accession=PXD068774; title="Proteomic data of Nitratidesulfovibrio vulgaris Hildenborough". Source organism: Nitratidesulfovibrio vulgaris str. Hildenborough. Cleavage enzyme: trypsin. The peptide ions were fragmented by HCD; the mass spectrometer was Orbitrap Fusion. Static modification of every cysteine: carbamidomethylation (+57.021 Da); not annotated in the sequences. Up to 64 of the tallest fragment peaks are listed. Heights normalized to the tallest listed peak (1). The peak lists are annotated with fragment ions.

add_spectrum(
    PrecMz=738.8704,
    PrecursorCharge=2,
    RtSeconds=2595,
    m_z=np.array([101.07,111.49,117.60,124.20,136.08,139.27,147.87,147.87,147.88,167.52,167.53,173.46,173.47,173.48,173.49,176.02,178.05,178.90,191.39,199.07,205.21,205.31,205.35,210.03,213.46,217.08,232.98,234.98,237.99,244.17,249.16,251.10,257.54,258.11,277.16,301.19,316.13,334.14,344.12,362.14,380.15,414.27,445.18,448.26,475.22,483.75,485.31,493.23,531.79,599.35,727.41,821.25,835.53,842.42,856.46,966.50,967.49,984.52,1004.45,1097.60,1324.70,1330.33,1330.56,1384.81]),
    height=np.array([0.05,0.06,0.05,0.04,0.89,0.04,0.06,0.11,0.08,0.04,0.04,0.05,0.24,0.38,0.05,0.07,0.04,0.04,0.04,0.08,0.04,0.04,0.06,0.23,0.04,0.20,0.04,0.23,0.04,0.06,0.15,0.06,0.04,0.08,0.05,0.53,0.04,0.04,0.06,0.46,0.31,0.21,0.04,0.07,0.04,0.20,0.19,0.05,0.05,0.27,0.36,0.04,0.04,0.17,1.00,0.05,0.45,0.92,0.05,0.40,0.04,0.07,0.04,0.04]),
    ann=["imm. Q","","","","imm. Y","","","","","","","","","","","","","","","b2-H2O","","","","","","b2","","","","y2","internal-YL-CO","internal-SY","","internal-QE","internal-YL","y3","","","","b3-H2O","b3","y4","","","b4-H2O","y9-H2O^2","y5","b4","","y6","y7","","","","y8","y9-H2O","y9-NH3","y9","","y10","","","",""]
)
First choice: ESYLQEQNALGPK - confident, 99%
Modified residues: none
Elemental formula: C64H101N17O23
Error: +0.4 ppm
Share of listed intensity explained: 70%
Protein: Methyl-accepting chemotaxis protein (DVU_0591, Q72EI7)
Protein's organism: Nitratidesulfovibrio vulgaris